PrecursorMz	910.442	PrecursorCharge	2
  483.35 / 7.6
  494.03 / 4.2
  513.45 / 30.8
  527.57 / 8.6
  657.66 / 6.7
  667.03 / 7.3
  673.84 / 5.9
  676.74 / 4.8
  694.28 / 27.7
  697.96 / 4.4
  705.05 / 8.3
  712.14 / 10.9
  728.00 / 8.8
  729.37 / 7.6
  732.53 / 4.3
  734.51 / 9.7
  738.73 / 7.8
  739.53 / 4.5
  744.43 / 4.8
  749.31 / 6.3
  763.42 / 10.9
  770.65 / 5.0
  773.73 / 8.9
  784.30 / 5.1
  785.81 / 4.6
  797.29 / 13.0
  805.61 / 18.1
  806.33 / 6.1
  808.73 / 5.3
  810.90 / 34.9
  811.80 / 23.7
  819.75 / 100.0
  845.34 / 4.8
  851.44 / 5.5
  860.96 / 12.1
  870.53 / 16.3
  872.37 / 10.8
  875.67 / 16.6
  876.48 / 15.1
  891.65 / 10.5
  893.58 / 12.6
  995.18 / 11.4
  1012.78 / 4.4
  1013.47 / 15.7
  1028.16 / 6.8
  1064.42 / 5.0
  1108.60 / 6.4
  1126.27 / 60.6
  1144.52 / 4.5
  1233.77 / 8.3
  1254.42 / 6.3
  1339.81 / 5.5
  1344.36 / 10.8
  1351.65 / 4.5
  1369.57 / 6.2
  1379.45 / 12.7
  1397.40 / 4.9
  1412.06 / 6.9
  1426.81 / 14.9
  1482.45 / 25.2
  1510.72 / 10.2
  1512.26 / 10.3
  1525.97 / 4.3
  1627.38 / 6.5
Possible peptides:
#1 EYTDFDEIIKDLGVY | 98%
Modifications: none | Backbone bonds with an ion: 7 of 14 | Protein: Phosphoribosylamine--glycine ligase (purD, A0ABY6HIW1) | Observed mass: 1818.869 Da | Peptide ends: one end was not made by the enzyme
Marked peaks: y6 (694.28), b14-H2O++ (810.90), b14++ (819.75), b8-H2O (995.18), b8 (1013.47), b9-H2O (1108.60), b9 (1126.27), b10 (1254.42), b11-H2O (1351.65), b11 (1369.57), y12 (1426.81), b12 (1482.45), y13-NH3 (1510.72)

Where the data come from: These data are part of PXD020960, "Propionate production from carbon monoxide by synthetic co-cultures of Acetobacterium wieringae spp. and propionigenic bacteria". The study's record names Acetobacterium wieringae and Anaerotignum neopropionicum DSM 3847. Sample details: strain: Acetobacterium wieringae strain JM + Anaerotignum neopropionicum DSM 3847; material: cell pellet; treatment: carbon monoxide with 20 mM acetate; medium: basal medium with 1 mM formate, 0.1 g/L yeast extract, 20 mM acetate, CO/N2/CO2 (50:30:20) headspace; time: day 15; extract: SDS lysate, in-gel trypsin digest; fraction: gel slice 2. The digest was prepared with trypsin. How were the spectra acquired? On LTQ Orbitrap, using CID. The fragment scans are low resolution (about ±0.5 m/z).